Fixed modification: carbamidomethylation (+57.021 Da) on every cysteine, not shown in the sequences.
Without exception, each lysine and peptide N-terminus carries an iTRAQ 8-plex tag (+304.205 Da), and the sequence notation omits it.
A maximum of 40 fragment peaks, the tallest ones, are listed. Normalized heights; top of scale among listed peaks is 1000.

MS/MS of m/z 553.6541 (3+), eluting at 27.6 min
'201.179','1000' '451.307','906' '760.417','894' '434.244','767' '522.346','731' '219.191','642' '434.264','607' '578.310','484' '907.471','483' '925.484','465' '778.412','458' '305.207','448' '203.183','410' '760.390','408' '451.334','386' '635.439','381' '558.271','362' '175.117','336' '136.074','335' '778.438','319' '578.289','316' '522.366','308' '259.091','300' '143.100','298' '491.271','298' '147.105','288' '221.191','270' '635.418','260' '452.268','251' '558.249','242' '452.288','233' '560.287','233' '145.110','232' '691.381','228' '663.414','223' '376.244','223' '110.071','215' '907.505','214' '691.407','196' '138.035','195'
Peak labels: 451.307 y1, 522.346 y2, 635.439 y3, 434.244 b1, 491.271 b2, 578.310 b3, 691.381 b4, 778.412 b5, 925.484 b6, 560.287 b3-H2O, 760.417 b5-H2O, 907.471 b6-H2O, 305.207 tag ion
Sequence: EGSLSFVLAK
Match confidence: 99%
Chemical formula: C62[13C]14H127N17[15N]2O21 | Precursor mass error: -27.7 ppm | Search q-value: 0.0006 | Neutral mass: 1657.940 Da

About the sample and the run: Taxonomy: Arachis hypogaea. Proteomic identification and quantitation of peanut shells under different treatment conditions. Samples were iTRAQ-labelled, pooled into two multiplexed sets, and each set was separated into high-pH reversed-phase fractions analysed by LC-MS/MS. Experimental condition: run type: fraction series; material: shell; extract: high-pH reversed-phase peptide fraction; itraq channels: mixed treatment conditions. The digestion used trypsin. Spectra from TripleTOF 5600.